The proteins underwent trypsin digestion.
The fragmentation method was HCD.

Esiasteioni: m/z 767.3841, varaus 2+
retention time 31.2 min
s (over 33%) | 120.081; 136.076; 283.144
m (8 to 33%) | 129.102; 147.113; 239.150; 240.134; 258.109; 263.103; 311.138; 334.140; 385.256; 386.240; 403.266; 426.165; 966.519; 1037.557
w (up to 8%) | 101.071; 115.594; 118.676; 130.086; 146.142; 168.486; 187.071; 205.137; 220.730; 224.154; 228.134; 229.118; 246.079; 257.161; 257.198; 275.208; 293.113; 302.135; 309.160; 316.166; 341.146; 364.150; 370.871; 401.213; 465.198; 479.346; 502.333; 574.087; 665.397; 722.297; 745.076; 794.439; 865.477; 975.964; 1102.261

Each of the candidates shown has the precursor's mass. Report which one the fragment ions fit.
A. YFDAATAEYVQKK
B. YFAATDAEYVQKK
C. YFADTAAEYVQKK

The answer is YFDAATAEYVQKK, option A. Matched b and y fragment ions: 11 for A, 8 for B and 9 for C.

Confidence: very high
Assignments: immonium Y at 136.076, a_2 at 283.144, immonium F at 120.081, b_3 at 426.165, y_1-H2O at 129.102, y_8 at 966.519, b_2 at 311.138, y_3-NH3 at 386.240, y_3-H2O at 385.256, y_1 at 147.113, int FD at 263.103, y_9 at 1037.557, int FDA at 334.140, int DAA at 258.109, y_3 at 403.266, int DA at 187.071, y_7 at 865.477, y_2 at 275.208, y_6 at 794.439, y_5 at 665.397, y_1-NH3 at 130.086, int AEY at 364.150, immonium Q at 101.071, y_4 at 502.333, int TAE at 302.135, int QK at 257.161, int VQ at 228.134, y_2-H2O at 257.198, int TAEY at 465.198, int EY at 293.113